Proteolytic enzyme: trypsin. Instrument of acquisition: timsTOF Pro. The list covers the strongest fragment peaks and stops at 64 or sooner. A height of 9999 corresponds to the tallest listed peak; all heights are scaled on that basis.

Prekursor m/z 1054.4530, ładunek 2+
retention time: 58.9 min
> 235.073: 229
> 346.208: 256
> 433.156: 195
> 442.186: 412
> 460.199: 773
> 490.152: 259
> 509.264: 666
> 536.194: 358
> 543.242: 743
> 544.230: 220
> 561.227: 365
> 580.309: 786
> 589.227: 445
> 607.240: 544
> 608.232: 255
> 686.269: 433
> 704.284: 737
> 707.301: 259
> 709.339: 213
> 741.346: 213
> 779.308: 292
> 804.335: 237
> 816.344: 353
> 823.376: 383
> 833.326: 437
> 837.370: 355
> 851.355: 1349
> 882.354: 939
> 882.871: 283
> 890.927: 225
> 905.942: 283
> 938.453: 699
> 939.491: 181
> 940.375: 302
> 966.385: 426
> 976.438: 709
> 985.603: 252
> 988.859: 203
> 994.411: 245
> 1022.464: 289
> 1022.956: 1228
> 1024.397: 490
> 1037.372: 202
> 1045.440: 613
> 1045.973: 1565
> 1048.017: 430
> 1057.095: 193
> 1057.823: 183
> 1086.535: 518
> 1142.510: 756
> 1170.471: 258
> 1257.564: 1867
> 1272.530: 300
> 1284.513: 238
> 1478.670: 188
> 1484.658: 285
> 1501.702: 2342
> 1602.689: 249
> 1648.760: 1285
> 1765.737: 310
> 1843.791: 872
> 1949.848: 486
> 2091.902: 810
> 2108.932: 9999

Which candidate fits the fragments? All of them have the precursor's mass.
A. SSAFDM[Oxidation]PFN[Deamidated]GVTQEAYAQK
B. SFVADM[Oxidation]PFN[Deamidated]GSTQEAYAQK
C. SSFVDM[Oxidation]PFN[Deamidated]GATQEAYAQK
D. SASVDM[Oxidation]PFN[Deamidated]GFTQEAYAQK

Best fit: D
Matching b and y ions: 6 for A, 6 for B, 6 for C and 15 for D.

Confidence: confident
Peak identities:
346.208	y3
509.264	y4
580.309	y5
709.339	y6
938.453	y8
1257.564	y11
1501.702	y13
1648.760	y14
1949.848	y17
460.199	b5
607.240	b6
704.284	b7
851.355	b8
966.385	b9
1170.471	b11
1484.658	y13-NH3
816.344	y14-NH3^2
442.186	b5-H2O
543.242	b6-CH4SO
589.227	b6-H2O
686.269	b7-H2O
1022.464	p-CH4SO^2
1045.440	p-H2O^2
1045.973	p-NH3^2